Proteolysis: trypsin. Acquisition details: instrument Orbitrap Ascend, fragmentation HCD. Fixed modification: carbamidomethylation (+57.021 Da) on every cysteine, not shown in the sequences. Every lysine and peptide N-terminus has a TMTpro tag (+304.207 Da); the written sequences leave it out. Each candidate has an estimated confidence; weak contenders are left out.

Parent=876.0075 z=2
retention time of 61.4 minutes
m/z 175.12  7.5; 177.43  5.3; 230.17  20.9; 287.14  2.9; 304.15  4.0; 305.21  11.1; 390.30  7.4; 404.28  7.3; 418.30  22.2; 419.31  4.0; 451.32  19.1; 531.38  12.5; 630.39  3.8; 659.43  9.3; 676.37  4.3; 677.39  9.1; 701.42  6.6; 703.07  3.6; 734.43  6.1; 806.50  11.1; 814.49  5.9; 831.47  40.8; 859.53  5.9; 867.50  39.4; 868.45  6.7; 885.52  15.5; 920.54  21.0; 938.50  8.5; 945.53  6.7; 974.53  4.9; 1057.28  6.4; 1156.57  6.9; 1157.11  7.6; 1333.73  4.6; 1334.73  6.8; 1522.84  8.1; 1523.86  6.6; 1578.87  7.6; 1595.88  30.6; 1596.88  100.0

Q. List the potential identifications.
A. IIQFNPGPEK 99%

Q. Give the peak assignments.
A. 451.32 [y1 +K], 734.43 [y4 +GPE], 831.47 [y5 +P], 945.53 [y6 +N], 1333.73 [y9 +IQF], 418.30 [b1 +I], 531.38 [b2 +I], 659.43 [b3 +Q], 806.50 [b4 +F], 920.54 [b5 +N], 390.30 [a1], 867.50 [precursor-NH3++], 305.21 [whole tag], 1334.73 [y9 M+1]

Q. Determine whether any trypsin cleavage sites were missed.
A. Count: 0.

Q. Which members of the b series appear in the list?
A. b1, b2, b3, b4 and b5.

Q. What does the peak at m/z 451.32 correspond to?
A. m/z 451.32 is identified as y1, representing the last residue (K), charge 1+.